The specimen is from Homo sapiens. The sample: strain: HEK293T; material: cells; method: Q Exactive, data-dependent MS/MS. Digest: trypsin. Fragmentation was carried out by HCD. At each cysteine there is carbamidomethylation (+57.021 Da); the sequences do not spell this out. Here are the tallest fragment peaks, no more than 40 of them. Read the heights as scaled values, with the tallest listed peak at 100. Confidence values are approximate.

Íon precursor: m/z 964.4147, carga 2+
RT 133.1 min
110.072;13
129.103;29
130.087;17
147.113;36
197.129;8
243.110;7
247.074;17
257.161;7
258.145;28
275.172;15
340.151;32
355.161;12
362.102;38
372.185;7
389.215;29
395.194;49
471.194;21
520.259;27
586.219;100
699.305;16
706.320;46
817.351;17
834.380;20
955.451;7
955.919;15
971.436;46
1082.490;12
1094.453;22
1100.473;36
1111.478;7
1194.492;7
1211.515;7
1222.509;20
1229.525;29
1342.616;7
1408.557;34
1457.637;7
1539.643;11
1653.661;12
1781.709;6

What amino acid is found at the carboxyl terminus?
Lysine [K].

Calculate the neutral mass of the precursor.
1926.815 Da; that is (m/z − 1.00728) times 2.

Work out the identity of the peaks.
147.113 is y1 +K | 275.172 is y2 +Q | 389.215 is y3 +N | 520.259 is y4 +M | 706.320 is y6 +GE | 834.380 is y7 +Q | 971.436 is y8 +H | 1100.473 is y9 +E | 1229.525 is y10 +E | 1342.616 is y11 +L | 1457.637 is y12 +D | 340.151 is b3 +(-17.03)-QLD | 471.194 is b4 +M | 586.219 is b5 +D | 699.305 is b6 +L | 1094.453 is b9 +EEH | 1222.509 is b10 +Q | 1408.557 is b12 +GE | 1653.661 is b14 +MN | 1781.709 is b15 +Q | 129.103 is y1-H2O | 130.087 is y1-NH3 | 257.161 is y2-H2O | 258.145 is y2-NH3 | 372.185 is y3-NH3 | 817.351 is y7-NH3 | 1211.515 is y10-H2O | 197.129 is a2 | 243.110 is int. NQ | 247.074 is int. DM | 362.102 is int. DMD | 110.072 is H immonium

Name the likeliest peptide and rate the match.
(-17.03)-QLDMDLEEHQGEMNQK (prob. 0.99)

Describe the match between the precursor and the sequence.
Calc. m/z 964.4117, error +3.1 ppm.

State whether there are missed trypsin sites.
No.